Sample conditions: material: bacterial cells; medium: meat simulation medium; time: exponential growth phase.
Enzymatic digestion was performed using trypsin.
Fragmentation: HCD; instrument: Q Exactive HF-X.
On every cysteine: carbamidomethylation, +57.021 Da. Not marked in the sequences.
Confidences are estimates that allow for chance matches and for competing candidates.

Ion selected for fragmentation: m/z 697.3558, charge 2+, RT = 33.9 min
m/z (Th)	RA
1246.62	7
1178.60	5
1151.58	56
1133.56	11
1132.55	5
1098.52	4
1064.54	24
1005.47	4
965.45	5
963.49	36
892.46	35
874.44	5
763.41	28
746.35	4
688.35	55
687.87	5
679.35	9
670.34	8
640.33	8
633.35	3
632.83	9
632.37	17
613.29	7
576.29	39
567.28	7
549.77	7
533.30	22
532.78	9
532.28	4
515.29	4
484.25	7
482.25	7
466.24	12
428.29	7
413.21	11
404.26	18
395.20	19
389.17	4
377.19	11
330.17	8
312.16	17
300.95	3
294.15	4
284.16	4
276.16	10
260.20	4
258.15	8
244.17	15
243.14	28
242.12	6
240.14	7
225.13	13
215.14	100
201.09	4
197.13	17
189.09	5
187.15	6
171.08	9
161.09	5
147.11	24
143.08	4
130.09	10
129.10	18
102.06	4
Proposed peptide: ELSTAEMVEKEK, confident, 99%
Modifications: none; Elemental formula: C58H100N14O23S; Calculated monoisotopic mass: 1392.6806 Da; Error: +11.8 ppm; Protein: Large ribosomal subunit protein uL29 (rpmC, A0A2R7ZTN3); Species: Carnobacterium divergens; Observed mass: 1392.697 Da; Stretches of unproven order: none
Interpreted peaks: 102.06 is a1 | 129.10 is y1-H2O | 130.09 is y1-NH3 | 147.11 is y1 | 161.09 is internal-ST-CO | 171.08 is internal-ST-H2O | 189.09 is internal-ST | 201.09 is internal-AE | 215.14 is a2 | 225.13 is b2-H2O | 243.14 is b2 | 258.15 is y2-H2O | 276.16 is y2 | 312.16 is b3-H2O | 330.17 is b3 | 389.17 is internal-STAE | 404.26 is y3 | 413.21 is b4-H2O | 482.25 is y8++ | 484.25 is b5-H2O | 515.29 is y4-H2O | 532.78 is y9++ | 533.30 is y4 | 567.28 is y10-H2O++ | 576.29 is y10++ | 613.29 is b6-H2O | 632.37 is y5 | 632.83 is y11++ | 688.35 is precursor-H2O++ | 763.41 is y6 | 874.44 is y7-H2O | 892.46 is y7 | 963.49 is y8 | 1064.54 is y9 | 1133.56 is y10-H2O | 1151.58 is y10